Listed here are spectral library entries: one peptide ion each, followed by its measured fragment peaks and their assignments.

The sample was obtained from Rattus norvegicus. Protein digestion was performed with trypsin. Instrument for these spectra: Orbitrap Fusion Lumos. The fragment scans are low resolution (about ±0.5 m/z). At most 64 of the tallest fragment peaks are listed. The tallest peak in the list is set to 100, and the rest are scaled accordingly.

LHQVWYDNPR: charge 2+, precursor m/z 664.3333
251.2; 33 "b2"
341.2; 14
379.3; 19 "b3"
386.3; 33 "y3"
478.1; 25
489.3; 12
490.2; 12
568.5; 15
586.2; 22
599.3; 25
600.4; 41
601.5; 12
603.5; 31
604.4; 14
606.9; 13
607.8; 33 "y9^2"
608.6; 20
615.6; 27
616.6; 43
619.4; 14
620.7; 15
623.8; 12
628.4; 18
629.3; 12
630.1; 12
632.4; 27
633.3; 22
634.5; 19
635.6; 20
636.5; 24
637.3; 27
642.8; 40
643.8; 15
646.6; 100
647.3; 91
648.2; 31
649.2; 13
650.2; 21
651.1; 22
652.6; 37
653.4; 11
654.5; 18
655.6; 69 "prec-18^2"
656.4; 83
657.5; 12
675.2; 24
691.6; 13
729.2; 38
732.8; 14
756.6; 40
793.6; 17
799.2; 16
803.3; 47
804.0; 23
804.7; 38
850.4; 36 "y6"
851.3; 20 "y6 iso1"
878.7; 30
879.5; 22
942.5; 16 "b7"
949.5; 32 "y7"
950.5; 12 "y7 iso1"
1077.6; 55 "y8"
1078.7; 32 "y8 iso1"
Probability correct: 0.98

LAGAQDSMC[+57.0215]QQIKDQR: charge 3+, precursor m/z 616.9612
303.3; 16 "y2"
455.3; 8
513.2; 8
538.1; 9 "y8^2 or b6-18"
543.4; 9
549.1; 8
549.9; 5
556.1; 15 "b6"
559.9; 5
563.0; 10
563.7; 8
568.0; 7
568.6; 8
569.6; 5
578.6; 7
579.4; 18 "y15^3"
580.4; 7
583.5; 7
589.2; 9
590.0; 8
594.2; 8
595.5; 9
597.5; 9
598.6; 24
599.5; 30
600.4; 14
601.2; 7
602.1; 6
605.1; 12
605.9; 16
607.5; 55
608.5; 27
609.6; 17
610.7; 9
630.5; 5
639.5; 6
647.6; 8 "y10^2"
653.5; 5
654.3; 5
660.3; 5
690.6; 5
696.3; 7
705.1; 27 "y11^2"
706.1; 8
715.7; 7
720.2; 5
723.7; 6
730.9; 14
754.6; 11
755.6; 8
761.1; 6
769.1; 38 "y12^2"
769.9; 6
774.1; 30 "b8"
775.0; 9 "b8 iso1"
804.5; 9 "y13^2"
812.5; 12
832.2; 5
833.1; 100 "y14^2"
834.0; 33
868.7; 17 "y15^2"
869.5; 8
919.5; 7
998.5; 5
Probability correct: 0.99